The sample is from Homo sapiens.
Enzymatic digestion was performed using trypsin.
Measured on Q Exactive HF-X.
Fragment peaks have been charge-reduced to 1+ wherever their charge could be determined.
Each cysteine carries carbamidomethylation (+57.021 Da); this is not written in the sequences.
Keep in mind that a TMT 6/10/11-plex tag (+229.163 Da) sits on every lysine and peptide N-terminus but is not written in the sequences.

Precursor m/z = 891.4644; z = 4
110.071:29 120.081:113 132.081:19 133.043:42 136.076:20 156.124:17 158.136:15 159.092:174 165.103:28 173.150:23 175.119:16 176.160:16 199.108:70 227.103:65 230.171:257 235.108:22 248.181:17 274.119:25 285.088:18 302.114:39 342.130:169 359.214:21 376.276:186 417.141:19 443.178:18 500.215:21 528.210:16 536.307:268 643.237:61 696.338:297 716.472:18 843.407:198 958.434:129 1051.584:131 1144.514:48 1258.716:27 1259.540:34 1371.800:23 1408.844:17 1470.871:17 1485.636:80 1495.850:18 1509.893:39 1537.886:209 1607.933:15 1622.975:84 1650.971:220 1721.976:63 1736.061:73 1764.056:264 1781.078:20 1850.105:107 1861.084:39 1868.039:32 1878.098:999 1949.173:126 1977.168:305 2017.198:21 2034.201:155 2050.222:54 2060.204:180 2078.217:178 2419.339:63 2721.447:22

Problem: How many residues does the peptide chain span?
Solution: Its length is 21 residues.

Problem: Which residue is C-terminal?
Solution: K (lysine).

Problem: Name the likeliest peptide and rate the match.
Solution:
1. EKGYDKELLNVTPEDWDFCCK (confidence 0.99)

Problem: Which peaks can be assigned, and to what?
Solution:
120.081 → immonium F
133.043 → immonium C(cam)
136.076 → immonium Y
159.092 → immonium W
199.108 → internal-TP
227.103 → internal-PE
230.171 → cleaved tag
274.119 → internal-DW-CO
302.114 → internal-DW
342.130 → internal-PED
359.214 → b1
376.276 → y1
417.141 → internal-DWD
443.178 → internal-TPED
528.210 → internal-PEDW
536.307 → y2
643.237 → internal-PEDWD
696.338 → y3
716.472 → b2
843.407 → y4
958.434 → y5
1051.584 → b5
1144.514 → y6
1259.540 → y7
1408.844 → b6
1485.636 → y9
1509.893 → a7
1537.886 → b7
1622.975 → a8
1650.971 → b8
1736.061 → a9
1764.056 → b9
1850.105 → a10
1861.084 → b10-NH3
1878.098 → b10
1949.173 → a11
1977.168 → b11
2050.222 → a12
2060.204 → b12-H2O
2078.217 → b12
2419.339 → b15

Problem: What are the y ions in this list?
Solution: y1, y2, y3, y4, y5, y6, y7 and y9.

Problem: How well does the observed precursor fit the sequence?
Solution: theoretical_mz=891.4647; error=-0.3 ppm.

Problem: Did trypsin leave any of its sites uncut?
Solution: 2, located after K2 and K6.

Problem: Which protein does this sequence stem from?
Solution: 5'-nucleotidase domain-containing protein 1 (NT5DC1, Q5TFE4), residues 44 to 64.